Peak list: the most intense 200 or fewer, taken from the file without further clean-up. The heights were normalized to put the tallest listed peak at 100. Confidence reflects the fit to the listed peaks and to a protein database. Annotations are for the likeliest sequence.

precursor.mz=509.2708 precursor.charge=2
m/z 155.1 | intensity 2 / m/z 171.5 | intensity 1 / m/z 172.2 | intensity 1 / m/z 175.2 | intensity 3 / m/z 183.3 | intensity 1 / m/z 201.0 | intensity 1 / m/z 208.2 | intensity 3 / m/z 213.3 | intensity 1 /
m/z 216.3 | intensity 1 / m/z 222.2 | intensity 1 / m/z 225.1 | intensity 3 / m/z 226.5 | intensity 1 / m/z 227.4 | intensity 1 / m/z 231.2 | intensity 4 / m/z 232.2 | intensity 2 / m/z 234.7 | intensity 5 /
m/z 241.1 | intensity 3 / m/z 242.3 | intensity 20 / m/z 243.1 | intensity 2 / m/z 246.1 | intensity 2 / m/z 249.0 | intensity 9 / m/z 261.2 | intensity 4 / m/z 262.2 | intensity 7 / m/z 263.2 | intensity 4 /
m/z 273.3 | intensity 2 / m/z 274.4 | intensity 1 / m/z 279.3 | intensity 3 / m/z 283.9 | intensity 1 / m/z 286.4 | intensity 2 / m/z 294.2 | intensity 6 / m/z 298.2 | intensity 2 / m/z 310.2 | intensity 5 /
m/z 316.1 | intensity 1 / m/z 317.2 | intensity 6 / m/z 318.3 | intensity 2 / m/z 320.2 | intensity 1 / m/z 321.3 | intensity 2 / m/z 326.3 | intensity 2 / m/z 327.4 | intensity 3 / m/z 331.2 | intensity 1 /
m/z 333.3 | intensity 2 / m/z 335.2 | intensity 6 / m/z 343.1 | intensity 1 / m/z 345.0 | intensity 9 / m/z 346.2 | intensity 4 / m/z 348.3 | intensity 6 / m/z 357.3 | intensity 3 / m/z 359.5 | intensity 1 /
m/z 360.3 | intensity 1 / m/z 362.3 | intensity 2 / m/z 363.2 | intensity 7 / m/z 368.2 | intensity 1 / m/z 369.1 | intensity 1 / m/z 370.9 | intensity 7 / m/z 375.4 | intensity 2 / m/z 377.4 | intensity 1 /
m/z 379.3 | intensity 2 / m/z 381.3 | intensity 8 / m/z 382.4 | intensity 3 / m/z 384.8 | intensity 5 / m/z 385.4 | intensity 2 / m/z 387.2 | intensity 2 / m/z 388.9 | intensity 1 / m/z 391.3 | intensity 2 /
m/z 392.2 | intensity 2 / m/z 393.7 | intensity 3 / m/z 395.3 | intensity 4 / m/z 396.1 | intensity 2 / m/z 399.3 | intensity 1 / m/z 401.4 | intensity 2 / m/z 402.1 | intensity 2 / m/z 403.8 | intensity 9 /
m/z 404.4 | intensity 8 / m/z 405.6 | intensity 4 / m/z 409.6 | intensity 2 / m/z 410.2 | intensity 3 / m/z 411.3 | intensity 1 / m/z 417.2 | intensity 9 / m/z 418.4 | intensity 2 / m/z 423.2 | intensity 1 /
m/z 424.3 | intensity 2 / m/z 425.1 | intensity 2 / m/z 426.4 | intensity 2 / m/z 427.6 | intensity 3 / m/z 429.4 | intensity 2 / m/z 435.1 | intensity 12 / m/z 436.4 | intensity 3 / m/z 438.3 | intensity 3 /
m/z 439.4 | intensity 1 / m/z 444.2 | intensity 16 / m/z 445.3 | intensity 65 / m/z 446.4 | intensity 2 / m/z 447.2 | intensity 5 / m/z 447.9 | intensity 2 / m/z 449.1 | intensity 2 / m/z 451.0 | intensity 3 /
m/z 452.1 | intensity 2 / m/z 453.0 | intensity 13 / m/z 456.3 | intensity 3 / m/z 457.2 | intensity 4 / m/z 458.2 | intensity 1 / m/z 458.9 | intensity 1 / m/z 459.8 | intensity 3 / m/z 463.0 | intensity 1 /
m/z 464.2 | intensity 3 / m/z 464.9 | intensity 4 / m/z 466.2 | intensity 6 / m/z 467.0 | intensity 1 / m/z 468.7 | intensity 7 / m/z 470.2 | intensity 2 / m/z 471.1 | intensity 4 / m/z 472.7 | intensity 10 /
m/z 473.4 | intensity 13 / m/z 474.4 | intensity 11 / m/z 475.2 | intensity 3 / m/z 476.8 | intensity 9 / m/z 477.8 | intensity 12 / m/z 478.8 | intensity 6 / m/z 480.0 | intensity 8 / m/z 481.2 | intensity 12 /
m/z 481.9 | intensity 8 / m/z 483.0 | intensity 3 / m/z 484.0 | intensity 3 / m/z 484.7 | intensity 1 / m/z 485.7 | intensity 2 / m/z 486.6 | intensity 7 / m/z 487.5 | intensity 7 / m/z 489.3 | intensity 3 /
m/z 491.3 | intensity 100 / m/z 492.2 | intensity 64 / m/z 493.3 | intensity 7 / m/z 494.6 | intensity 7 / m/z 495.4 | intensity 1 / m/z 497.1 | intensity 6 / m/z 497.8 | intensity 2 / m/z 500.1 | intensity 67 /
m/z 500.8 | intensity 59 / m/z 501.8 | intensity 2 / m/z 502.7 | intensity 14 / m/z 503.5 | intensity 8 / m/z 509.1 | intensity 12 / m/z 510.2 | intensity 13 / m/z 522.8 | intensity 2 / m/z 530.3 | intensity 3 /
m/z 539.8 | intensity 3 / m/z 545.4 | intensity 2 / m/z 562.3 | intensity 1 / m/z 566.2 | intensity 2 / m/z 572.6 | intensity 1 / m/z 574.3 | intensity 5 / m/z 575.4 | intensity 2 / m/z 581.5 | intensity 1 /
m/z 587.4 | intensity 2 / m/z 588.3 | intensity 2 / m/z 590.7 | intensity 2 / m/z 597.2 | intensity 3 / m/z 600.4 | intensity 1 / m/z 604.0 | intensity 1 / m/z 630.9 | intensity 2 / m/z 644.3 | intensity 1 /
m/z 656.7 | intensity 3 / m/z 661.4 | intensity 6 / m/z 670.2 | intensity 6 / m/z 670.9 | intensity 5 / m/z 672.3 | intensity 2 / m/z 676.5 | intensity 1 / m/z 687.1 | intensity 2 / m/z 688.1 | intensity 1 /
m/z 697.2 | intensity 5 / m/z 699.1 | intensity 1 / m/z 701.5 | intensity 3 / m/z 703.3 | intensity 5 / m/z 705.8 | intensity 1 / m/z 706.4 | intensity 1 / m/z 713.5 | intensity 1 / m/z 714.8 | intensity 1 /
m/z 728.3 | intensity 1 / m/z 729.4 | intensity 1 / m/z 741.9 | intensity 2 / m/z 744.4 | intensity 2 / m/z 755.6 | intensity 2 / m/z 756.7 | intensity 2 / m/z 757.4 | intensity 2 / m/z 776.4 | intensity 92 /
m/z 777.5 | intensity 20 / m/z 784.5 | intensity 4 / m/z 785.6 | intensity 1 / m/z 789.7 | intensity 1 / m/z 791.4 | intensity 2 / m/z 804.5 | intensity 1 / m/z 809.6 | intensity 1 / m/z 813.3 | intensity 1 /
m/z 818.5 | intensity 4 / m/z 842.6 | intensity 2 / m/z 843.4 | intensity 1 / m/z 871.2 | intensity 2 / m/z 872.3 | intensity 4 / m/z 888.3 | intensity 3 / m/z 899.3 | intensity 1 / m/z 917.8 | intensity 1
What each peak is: 175.2 -> y1, 225.1 -> b2-NH3, 242.3 -> b2, 317.2 -> y3, 357.3 -> b3, 444.2 -> b4, 453.0 -> y9++, 500.1 -> p-H2O++, 574.3 -> y6, 575.4 -> y6 13C, 661.4 -> y7, 701.5 -> b7, 776.4 -> y8, 777.5 -> y8 13C
Best candidate: LQN[+0.9840]SAVSAAR - 99%
Mass error: +1.9 ppm
Intensity explained: 22%
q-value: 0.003
Protein's organism: Butyrivibrio fibrisolvens
Order not fixed by the main ion series: A5-S7

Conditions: Recorded for this sample: medium: YCFA medium. Protease used: trypsin. Ions fragmented via CID. Fragments were measured at unit resolution, so match them within 0.5 m/z.